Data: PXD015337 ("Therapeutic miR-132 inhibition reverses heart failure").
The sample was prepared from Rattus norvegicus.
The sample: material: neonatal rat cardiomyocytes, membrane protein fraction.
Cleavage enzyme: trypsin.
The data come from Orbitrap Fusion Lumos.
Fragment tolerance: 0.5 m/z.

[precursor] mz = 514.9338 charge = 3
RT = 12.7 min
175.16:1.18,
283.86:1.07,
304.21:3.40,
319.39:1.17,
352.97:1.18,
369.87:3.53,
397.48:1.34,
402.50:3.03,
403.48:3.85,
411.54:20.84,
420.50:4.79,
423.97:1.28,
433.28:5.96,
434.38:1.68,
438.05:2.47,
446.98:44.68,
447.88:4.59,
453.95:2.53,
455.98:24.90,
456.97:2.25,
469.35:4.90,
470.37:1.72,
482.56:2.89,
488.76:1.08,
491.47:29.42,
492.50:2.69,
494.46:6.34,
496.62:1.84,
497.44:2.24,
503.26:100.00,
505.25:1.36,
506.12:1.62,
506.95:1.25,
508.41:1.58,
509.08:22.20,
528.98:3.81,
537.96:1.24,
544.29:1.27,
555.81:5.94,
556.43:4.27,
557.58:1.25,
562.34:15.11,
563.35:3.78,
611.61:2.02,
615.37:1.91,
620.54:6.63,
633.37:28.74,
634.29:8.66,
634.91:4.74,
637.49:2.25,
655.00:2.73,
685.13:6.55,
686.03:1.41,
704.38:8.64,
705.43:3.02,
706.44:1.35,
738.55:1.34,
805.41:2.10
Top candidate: RAVAAPATTAAEEER
How sure: 99%
Theoretical neutral mass: 1541.7798 Da; Explained intensity: 58%; Protein: Large neutral amino acids transporter small subunit 1 (Slc7a5, Q63016); Residues: 9-23; Taxon: Rattus norvegicus; Residues whose order the peaks leave open: R1-A5, P6-A7, E14-R15
Identified fragments: 446.98 b10-H2O++, 491.47 b11++, 633.37 y5+, 455.98 b10++, 509.08 p-H2O+++, 411.54 b9-H2O++, 562.34 y4+, 634.29 y5+ isotope, 704.38 y6+, 433.28 y3+, 555.81 b12++, 469.35 b5+, 420.50 b9++, 403.48 y7++, 563.35 y4+ isotope, 369.87 b8++, 304.21 y2+, 705.43 y6+ isotope, 453.95 y8++, 637.49 b7+, 805.41 y7+, 470.37 b5+ isotope, 434.38 y3+ isotope